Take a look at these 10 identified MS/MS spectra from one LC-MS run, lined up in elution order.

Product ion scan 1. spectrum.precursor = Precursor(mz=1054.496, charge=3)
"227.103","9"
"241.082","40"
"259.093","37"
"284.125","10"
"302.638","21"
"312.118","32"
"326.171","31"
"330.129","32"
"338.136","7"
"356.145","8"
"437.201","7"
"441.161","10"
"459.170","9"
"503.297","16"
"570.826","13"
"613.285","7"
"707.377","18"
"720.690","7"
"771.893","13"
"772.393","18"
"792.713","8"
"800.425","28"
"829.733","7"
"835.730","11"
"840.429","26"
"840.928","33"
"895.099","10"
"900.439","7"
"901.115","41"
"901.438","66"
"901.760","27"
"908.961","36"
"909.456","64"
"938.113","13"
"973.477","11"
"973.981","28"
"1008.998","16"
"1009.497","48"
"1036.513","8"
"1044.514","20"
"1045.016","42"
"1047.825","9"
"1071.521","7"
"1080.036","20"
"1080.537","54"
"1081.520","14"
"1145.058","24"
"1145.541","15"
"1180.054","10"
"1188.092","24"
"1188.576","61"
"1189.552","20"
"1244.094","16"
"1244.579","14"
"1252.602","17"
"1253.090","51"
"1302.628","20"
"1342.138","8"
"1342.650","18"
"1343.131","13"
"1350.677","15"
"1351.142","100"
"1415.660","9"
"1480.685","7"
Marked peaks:
m/z 503.297: y4
m/z 800.425: y7 +PAE
m/z 570.826: y10 2+ +AIR
m/z 707.377: y13 2+ +SGE
m/z 771.893: y14 2+ +E
m/z 840.429: y15 2+ +H
m/z 908.961: y16 2+ +H
m/z 973.477: y17 2+ +E
m/z 1008.998: y18 2+ +A
m/z 1044.514: y19 2+ +A
m/z 1080.036: y20 2+ +A
m/z 1188.092: y22 2+ +SE
m/z 1252.602: y23 2+ +E
m/z 1350.677: y25 2+ +PV
m/z 330.129: b3 +EAE
m/z 459.170: b4 +E
m/z 900.439: y16-NH3 2+
m/z 1071.521: y20-NH3 2+
m/z 1244.094: y23-NH3 2+
m/z 1342.138: y25-NH3 2+
m/z 312.118: b3-H2O
m/z 441.161: b4-H2O
m/z 1047.825: precursor-NH3 3+
m/z 326.171: internal EPV
m/z 338.136: internal EEP-H2O
m/z 356.145: internal EEP
m/z 613.285: internal PVESEA
m/z 772.393: y14 2+ iso1
m/z 840.928: y15 2+ iso1
m/z 909.456: y16 2+ iso1
m/z 973.981: y17 2+ iso1
m/z 1009.497: y18 2+ iso1
m/z 1045.016: y19 2+ iso1
m/z 1080.537: y20 2+ iso1
m/z 1342.650: y25-NH3 2+ iso1
Best hit: EAEEPVESEAAAEHHESGEAIRPAEVTQR picked at isotope +3, 95%

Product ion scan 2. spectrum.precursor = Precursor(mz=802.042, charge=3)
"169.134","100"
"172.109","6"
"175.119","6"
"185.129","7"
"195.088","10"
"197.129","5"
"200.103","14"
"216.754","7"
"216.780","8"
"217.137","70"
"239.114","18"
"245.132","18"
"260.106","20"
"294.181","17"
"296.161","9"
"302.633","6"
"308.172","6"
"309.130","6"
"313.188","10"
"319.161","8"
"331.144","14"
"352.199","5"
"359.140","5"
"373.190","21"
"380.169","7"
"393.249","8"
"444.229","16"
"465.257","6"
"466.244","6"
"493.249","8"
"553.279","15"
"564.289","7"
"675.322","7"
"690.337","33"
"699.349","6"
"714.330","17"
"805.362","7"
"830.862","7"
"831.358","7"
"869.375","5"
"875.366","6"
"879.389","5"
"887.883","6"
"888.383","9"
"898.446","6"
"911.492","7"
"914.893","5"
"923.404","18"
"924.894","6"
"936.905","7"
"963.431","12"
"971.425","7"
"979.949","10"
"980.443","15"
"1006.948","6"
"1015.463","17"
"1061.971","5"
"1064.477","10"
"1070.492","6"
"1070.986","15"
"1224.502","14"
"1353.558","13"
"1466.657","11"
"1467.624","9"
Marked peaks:
m/z 294.181: y2 +FK
m/z 393.249: y3 +V
m/z 197.129: y3 2+
m/z 553.279: y4 +C[Carbamidomethyl]
m/z 690.337: y5 +H
m/z 805.362: y6 +D
m/z 963.431: y8 +GT
m/z 1064.477: y9 +T
m/z 1224.502: y10 +C[Carbamidomethyl]
m/z 1353.558: y11 +E
m/z 1466.657: y12 +L
m/z 830.862: y14 2+ +GH
m/z 887.883: y15 2+ +N
m/z 923.404: y16 2+ +A
m/z 979.949: y17 2+ +L
m/z 1015.463: y18 2+ +A
m/z 245.132: b2 +LM
m/z 373.190: b3 +Q
m/z 444.229: b4 +A
m/z 914.893: y16-NH3 2+
m/z 971.425: y17-NH3 2+
m/z 1006.948: y18-NH3 2+
m/z 1070.492: y19-H2O 2+
m/z 1070.986: y19-NH3 2+
m/z 217.137: a2
m/z 172.109: internal QA-CO
m/z 185.129: internal AL
m/z 195.088: internal GH
m/z 200.103: internal QA
m/z 260.106: internal MQ
m/z 308.172: internal GHL
m/z 309.130: internal NGH
m/z 313.188: internal QAL
m/z 331.144: internal MQA
m/z 380.169: internal ANGH
m/z 831.358: y14 2+ iso1
m/z 888.383: y15 2+ iso1
m/z 980.443: y17 2+ iso1
Best hit: LMQALANGHLEC[Carbamidomethyl]TGTDHC[Carbamidomethyl]VFK picked at isotope +2, 99%

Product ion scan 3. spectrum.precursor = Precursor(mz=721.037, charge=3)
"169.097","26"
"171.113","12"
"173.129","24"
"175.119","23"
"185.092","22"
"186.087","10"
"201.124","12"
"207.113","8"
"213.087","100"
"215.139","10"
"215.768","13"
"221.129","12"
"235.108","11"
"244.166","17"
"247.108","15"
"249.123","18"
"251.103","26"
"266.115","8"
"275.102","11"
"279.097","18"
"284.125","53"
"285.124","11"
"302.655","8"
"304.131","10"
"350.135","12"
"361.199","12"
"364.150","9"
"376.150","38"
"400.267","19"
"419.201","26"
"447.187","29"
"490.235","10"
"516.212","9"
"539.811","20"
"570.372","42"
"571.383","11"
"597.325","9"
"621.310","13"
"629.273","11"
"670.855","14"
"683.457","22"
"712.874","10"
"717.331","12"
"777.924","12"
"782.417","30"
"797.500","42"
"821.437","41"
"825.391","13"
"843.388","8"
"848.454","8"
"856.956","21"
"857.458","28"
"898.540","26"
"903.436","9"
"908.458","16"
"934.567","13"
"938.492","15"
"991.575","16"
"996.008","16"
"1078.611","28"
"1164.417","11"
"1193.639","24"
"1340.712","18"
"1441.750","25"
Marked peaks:
m/z 244.166: y2 +PK
m/z 400.267: y3 +R
m/z 570.372: y5 +GI
m/z 683.457: y6 +L
m/z 797.500: y7 +N
m/z 934.567: y8 +H
m/z 991.575: y9 +G
m/z 1078.611: y10 +S
m/z 539.811: y10 2+
m/z 1193.639: y11 +D
m/z 597.325: y11 2+
m/z 1340.712: y12 +F
m/z 670.855: y12 2+
m/z 1441.750: y13 +T
m/z 777.924: y14 2+ +I
m/z 821.437: y15 2+ +S
m/z 856.956: y16 2+ +A
m/z 938.492: y17 2+ +Y
m/z 996.008: y18 2+ +D
m/z 169.097: b2 +AP
m/z 284.125: b3 +D
m/z 447.187: b4 +Y
m/z 712.874: y13-NH3 2+
m/z 848.454: y16-NH3 2+
m/z 266.115: b3-H2O
m/z 171.113: internal LG
m/z 173.129: internal SI-CO
m/z 185.092: internal PD-CO
m/z 201.124: internal SI
m/z 207.113: internal YA-CO
m/z 213.087: internal PD
m/z 215.139: internal IT
m/z 221.129: internal TF-CO
m/z 235.108: internal YA
m/z 249.123: internal TF
m/z 251.103: internal DY-CO
m/z 279.097: internal DY
m/z 350.135: internal DYA
m/z 364.150: internal TFD
m/z 376.150: internal PDY
m/z 857.458: y16 2+ iso1
Best hit: APDYASITFDSGHNLGIRPK picked at isotope +2, 99%

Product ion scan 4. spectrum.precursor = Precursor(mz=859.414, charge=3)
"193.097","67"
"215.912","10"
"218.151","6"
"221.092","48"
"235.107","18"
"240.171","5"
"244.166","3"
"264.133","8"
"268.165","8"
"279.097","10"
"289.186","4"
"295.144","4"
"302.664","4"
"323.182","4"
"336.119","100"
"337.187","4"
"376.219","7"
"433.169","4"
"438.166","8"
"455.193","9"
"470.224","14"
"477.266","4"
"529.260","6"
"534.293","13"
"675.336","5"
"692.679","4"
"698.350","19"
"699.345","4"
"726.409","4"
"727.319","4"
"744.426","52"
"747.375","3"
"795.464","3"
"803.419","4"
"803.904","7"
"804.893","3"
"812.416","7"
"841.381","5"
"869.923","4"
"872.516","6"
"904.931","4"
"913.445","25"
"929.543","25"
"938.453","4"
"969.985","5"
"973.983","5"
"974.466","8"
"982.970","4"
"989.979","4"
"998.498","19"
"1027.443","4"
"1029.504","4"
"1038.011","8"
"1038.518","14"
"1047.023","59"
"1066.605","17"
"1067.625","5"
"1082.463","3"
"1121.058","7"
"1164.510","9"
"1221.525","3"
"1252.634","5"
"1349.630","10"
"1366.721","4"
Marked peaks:
m/z 218.151: y2 +AK
m/z 289.186: y3 +A
m/z 376.219: y4 +S
m/z 477.266: y5 +T
m/z 534.293: y6 +G
m/z 744.426: y8 +PL
m/z 872.516: y9 +K
m/z 929.543: y10 +G
m/z 1066.605: y11 +H
m/z 1366.721: y13 +NW
m/z 812.416: y15 2+ +QE
m/z 869.923: y16 2+ +D
m/z 913.445: y17 2+ +S
m/z 969.985: y18 2+ +I
m/z 998.498: y19 2+ +G
m/z 1047.023: y20 2+ +P
m/z 747.375: y21 3+ +F
m/z 221.092: b2 +GY
m/z 336.119: b3 +D
m/z 726.409: y8-H2O
m/z 803.904: y15-NH3 2+
m/z 904.931: y17-NH3 2+
m/z 989.979: y19-NH3 2+
m/z 1038.011: y20-H2O 2+
m/z 1038.518: y20-NH3 2+
m/z 193.097: a2
m/z 268.165: internal PGI
m/z 279.097: internal YD
m/z 323.182: internal HGK
m/z 470.224: internal PGISD
Best hit: GYDFPGISDQENWHGKPLGTSAAK picked at isotope +1, 99%

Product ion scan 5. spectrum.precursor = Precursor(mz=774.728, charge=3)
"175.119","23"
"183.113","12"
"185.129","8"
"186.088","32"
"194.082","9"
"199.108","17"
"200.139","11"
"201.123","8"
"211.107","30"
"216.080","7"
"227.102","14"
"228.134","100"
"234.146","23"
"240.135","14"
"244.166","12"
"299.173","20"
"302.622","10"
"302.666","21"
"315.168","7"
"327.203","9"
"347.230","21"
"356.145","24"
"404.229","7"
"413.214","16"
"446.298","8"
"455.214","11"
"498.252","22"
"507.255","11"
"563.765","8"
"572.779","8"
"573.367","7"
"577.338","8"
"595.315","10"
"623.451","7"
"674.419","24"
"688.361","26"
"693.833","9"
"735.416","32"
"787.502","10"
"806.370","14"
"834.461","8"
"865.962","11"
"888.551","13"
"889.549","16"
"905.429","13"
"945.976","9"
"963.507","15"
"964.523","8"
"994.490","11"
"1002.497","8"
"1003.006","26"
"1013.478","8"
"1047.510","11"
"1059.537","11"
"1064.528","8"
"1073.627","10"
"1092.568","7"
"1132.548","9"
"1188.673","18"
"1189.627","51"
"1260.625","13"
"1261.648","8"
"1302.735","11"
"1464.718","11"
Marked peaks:
m/z 234.146: y2 +SK
m/z 347.230: y3 +L
m/z 446.298: y4 +V
m/z 577.338: y5 +M
m/z 735.416: y7 +SA
m/z 834.461: y8 +V
m/z 963.507: y9 +E
m/z 1092.568: y10 +E
m/z 1189.627: y11 +P
m/z 595.315: y11 2+
m/z 1464.718: y14 +GFA
m/z 1047.510: y20 2+
m/z 228.134: b2 +VQ
m/z 327.203: b3 +V
m/z 1132.548: b11
m/z 211.107: b2-NH3
m/z 200.139: a2
m/z 315.168: internal EKG
m/z 356.145: internal PEE
m/z 404.229: internal KGFA
m/z 455.214: internal PEEV
Best hit: VQVGSEEKGFAPEEVSAMVLSK picked at isotope +1, 99%

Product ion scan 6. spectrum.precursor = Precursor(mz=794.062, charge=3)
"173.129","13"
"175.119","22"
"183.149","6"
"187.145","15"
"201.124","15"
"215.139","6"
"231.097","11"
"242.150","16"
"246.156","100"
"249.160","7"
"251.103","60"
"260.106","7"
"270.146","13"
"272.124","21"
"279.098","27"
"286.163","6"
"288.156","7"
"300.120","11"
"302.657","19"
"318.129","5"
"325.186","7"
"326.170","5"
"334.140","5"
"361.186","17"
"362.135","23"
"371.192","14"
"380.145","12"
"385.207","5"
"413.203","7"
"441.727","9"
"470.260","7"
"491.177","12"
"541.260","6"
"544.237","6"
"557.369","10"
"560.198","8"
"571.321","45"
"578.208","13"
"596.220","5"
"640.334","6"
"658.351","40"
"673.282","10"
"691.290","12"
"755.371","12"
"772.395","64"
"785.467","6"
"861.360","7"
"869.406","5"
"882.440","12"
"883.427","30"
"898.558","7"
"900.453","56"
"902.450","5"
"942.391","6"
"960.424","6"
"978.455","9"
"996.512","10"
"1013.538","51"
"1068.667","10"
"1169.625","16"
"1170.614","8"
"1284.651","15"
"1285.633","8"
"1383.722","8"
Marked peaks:
m/z 175.119: y1 +R
m/z 246.156: y2 +A
m/z 361.186: y3 +D
m/z 571.321: y5 +PI
m/z 286.163: y5 2+
m/z 658.351: y6 +S
m/z 772.395: y7 +N
m/z 900.453: y8 +Q
m/z 1013.538: y9 +I
m/z 1169.625: y11 +GV
m/z 1284.651: y12 +D
m/z 1383.722: y13 +V
m/z 279.098: b2 +DY
m/z 380.145: b3 +T
m/z 596.220: b5 +ES
m/z 755.371: y7-NH3
m/z 882.440: y8-H2O
m/z 883.427: y8-NH3
m/z 441.727: y8-H2O 2+
m/z 996.512: y9-NH3
m/z 362.135: b3-H2O
m/z 491.177: b4-H2O
m/z 578.208: b5-H2O
m/z 691.290: b6-H2O
m/z 251.103: a2
m/z 173.129: internal SI-CO
m/z 201.124: internal SI
m/z 231.097: internal TE
m/z 242.150: internal IQ
m/z 270.146: internal SIS-H2O
m/z 272.124: internal VDG
m/z 288.156: internal SIS
m/z 300.120: internal TES-H2O
m/z 318.129: internal TES
m/z 326.170: internal PID
m/z 371.192: internal VVDG
m/z 385.207: internal DGVI
m/z 413.203: internal SPID
Best hit: DYTESISTVVDGVIQNSPIDAR picked at isotope +1, 99%

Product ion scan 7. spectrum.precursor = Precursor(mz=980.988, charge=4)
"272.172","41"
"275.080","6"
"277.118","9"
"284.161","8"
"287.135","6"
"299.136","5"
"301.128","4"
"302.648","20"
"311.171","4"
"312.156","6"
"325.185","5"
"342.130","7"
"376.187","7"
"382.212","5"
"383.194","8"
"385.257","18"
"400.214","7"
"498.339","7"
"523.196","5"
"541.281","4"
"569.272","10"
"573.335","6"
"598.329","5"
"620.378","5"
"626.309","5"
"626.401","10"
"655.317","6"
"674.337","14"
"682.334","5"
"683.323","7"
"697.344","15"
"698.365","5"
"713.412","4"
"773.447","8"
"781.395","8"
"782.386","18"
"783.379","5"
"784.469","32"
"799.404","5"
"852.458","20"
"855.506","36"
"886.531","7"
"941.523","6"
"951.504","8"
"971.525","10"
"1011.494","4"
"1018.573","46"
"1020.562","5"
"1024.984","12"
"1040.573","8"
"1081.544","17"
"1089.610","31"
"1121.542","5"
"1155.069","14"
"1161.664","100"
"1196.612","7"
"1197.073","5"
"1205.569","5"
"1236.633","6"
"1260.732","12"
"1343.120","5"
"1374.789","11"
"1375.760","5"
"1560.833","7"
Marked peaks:
m/z 272.172: y2 +PR
m/z 385.257: y3 +L
m/z 498.339: y4 +I
m/z 626.401: y5 +Q
m/z 784.469: y7 +SA
m/z 855.506: y8 +A
m/z 1018.573: y9 +Y
m/z 1089.610: y10 +A
m/z 277.118: b2 +FE
m/z 376.187: b3 +V
m/z 1024.984: b18 2+
m/z 1081.544: b19 2+ +L
m/z 1155.069: b20 2+ +F
m/z 1197.073: b21-NH3 2+
m/z 287.135: internal SAQ
m/z 523.196: internal FTC[Carbamidomethyl]N
Best hit: FEVIHAPGNETLNQVHDFLFTC[Carbamidomethyl]NFAYASAQILPR picked at isotope +1, 85%; or FEVIHAPGNETLNQVHDFLFTC[Carbamidomethyl]N[Deamidated]FAYASAQILPR, 5%

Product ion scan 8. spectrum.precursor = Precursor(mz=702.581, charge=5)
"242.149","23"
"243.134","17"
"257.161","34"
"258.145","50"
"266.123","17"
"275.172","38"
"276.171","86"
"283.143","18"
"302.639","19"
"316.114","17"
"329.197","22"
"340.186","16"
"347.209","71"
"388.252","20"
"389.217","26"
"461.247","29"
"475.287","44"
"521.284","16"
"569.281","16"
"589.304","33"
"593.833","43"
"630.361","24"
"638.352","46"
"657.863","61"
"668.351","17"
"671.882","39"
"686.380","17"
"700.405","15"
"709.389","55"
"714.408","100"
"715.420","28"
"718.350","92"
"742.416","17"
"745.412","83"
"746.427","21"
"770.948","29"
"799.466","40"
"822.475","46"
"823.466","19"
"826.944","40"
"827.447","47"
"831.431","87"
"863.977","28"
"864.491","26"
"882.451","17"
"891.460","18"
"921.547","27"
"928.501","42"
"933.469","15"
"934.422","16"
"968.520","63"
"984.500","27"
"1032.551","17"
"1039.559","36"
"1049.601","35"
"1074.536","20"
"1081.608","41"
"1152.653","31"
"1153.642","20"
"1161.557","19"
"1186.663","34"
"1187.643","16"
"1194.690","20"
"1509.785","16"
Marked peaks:
m/z 275.172: y2 +QK
m/z 388.252: y3 +I
m/z 475.287: y4 +S
m/z 638.352: y5 +Y
m/z 709.389: y6 +A
m/z 822.475: y7 +L
m/z 921.547: y8 +V
m/z 1049.601: y9 +Q
m/z 1186.663: y10 +H
m/z 593.833: y10 2+
m/z 671.882: y12 2+ +GV
m/z 745.412: y13 2+ +F
m/z 826.944: y14 2+ +Y
m/z 891.460: y15 2+ +E
m/z 984.500: y17 2+ +GE
m/z 276.171: b2 +FK
m/z 347.209: b3 +A
m/z 686.380: b6 +PEL
m/z 799.466: b7 +L
m/z 657.863: b11 2+
m/z 714.408: b12 2+ +L
m/z 770.948: b13 2+ +I
m/z 863.977: b15 2+ +GE
m/z 928.501: b16 2+ +E
m/z 257.161: y2-H2O
m/z 258.145: y2-NH3
m/z 882.451: y15-H2O 2+
m/z 329.197: b3-H2O
m/z 242.149: internal IQ
m/z 243.134: internal EL
m/z 266.123: internal HQ
m/z 316.114: internal GEE
m/z 340.186: internal PEL
m/z 827.447: y14 2+ iso1
Best hit: FKAPELLFRPDLIGEEYFGVHQVLAYSIQK picked at isotope +1, 99%

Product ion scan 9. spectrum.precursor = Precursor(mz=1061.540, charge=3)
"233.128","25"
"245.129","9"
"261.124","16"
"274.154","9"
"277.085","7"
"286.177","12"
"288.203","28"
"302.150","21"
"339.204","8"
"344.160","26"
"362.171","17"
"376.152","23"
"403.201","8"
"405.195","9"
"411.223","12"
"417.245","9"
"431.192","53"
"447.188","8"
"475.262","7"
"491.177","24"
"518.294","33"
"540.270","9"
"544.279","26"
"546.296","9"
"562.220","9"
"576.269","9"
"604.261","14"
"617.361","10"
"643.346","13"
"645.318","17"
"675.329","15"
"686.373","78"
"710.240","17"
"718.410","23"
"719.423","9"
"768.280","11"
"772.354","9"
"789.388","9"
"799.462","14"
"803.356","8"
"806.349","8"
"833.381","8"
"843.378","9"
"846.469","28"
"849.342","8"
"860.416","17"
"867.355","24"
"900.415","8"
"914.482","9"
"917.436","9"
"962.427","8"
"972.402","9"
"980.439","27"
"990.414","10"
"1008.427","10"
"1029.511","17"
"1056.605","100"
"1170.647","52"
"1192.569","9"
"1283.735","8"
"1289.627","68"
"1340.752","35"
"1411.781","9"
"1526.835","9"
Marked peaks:
m/z 288.203: y2 +LR
m/z 417.245: y3 +E
m/z 518.294: y4 +T
m/z 617.361: y5 +V
m/z 718.410: y6 +T
m/z 846.469: y7 +Q
m/z 1056.605: y9 +PI
m/z 1170.647: y10 +N
m/z 1283.735: y11 +L
m/z 1340.752: y12 +G
m/z 1411.781: y13 +A
m/z 768.280: b7
m/z 867.355: b8 +V
m/z 980.439: b9 +I
m/z 803.356: b8-CH4SO
m/z 849.342: b8-H2O
m/z 962.427: b9-H2O
m/z 286.177: internal TLA
m/z 339.204: internal PIQ
m/z 344.160: internal PYT-H2O
m/z 362.171: internal PYT
m/z 376.152: internal M[Oxidation]EV
m/z 447.188: internal AM[Oxidation]EV
m/z 546.296: internal PYTLA
Best hit: AFSDAM[Oxidation]EVIPYTLAENAGLNPIQTVTELR picked at isotope +3, 95%

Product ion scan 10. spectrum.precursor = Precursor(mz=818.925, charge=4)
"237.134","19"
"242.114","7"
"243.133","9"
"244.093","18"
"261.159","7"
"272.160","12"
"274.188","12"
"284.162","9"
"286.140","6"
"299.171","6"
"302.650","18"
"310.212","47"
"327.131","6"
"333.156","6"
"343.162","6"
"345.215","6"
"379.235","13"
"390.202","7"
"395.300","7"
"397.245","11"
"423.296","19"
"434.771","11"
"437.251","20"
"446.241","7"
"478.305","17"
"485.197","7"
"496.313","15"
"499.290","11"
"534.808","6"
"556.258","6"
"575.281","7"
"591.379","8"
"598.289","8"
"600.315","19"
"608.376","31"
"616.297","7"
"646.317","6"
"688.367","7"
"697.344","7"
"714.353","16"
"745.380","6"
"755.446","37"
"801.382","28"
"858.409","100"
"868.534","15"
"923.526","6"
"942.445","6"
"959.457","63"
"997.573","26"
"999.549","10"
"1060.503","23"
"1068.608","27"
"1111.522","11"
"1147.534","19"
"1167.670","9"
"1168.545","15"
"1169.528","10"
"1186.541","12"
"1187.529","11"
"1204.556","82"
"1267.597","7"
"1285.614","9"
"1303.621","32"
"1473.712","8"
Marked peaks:
m/z 274.188: y2 +VR
m/z 437.251: y3 +Y
m/z 600.315: y4 +Y
m/z 714.353: y5 +N
m/z 801.382: y6 +S
m/z 858.409: y7 +G
m/z 959.457: y8 +T
m/z 1060.503: y9 +T
m/z 1147.534: y10 +S
m/z 1204.556: y11 +G
m/z 1303.621: y12 +V
m/z 1473.712: y14 +GI
m/z 284.162: b3 +SVP
m/z 397.245: b4 +L
m/z 496.313: b5 +V
m/z 942.445: y8-NH3
m/z 1186.541: y11-H2O
m/z 1187.529: y11-NH3
m/z 1285.614: y12-H2O
m/z 379.235: b4-H2O
m/z 478.305: b5-H2O
m/z 591.379: b6-H2O
m/z 923.526: b9-H2O
m/z 243.133: internal LE
m/z 244.093: internal DQ
m/z 261.159: internal FL
m/z 272.160: internal TGI
m/z 286.140: internal AVD
m/z 299.171: internal IGQ
m/z 310.212: internal VPL
m/z 327.131: internal YY
m/z 333.156: internal GQF
m/z 343.162: internal VDQ
m/z 390.202: internal FLE
m/z 423.296: internal PLVI
m/z 446.241: internal IGQF
m/z 608.376: internal PLVIGQ
Best hit: SVPLVIGQFLEAVDQTTGIVGSTTGSNYYVR picked at isotope +1, 90%

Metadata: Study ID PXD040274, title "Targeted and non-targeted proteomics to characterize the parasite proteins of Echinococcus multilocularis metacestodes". Species: Echinococcus multilocularis. The sample: material: metacestode vesicle tissue; method: nanoLC C18, Q Exactive, data-dependent label-free. Peptides were generated by digestion with trypsin. Ion dissociation was performed by HCD.